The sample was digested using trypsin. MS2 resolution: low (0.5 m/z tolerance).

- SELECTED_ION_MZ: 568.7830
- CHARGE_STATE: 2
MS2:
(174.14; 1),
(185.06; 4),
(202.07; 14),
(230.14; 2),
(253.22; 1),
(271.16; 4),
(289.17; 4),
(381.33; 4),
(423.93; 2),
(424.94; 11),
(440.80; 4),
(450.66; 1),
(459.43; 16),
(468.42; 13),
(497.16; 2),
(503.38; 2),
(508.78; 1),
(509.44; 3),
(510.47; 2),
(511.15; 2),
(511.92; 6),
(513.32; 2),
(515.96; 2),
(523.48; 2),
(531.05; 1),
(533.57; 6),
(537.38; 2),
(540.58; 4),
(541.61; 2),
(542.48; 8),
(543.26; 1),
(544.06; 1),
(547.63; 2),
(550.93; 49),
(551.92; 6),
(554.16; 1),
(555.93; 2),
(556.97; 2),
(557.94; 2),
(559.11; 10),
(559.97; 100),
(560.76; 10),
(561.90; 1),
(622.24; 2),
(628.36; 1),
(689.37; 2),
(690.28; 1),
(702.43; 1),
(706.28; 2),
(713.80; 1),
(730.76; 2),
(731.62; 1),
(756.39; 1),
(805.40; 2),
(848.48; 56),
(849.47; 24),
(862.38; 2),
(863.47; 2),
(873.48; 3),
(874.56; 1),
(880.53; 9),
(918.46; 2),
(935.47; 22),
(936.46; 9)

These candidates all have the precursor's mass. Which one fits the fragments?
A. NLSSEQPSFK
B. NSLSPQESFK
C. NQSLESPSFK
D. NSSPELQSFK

Final answer: D, NSSPELQSFK. Number of matched b and y ions: 4 for A, 7 for B, 3 for C and 12 for D.

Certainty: 0.99
What each peak is: 185.06 is b2-NH3, 202.07 is b2, 271.16 is b3-H2O, 289.17 is b3, 381.33 is y3, 424.94 is y7(2+), 459.43 is y8-H2O(2+), 468.42 is y8(2+), 509.44 is y4, 511.92 is y9(2+), 559.97 is precursor-H2O(2+), 848.48 is y7, 849.47 is y7 M+1, 935.47 is y8, 936.46 is y8 M+1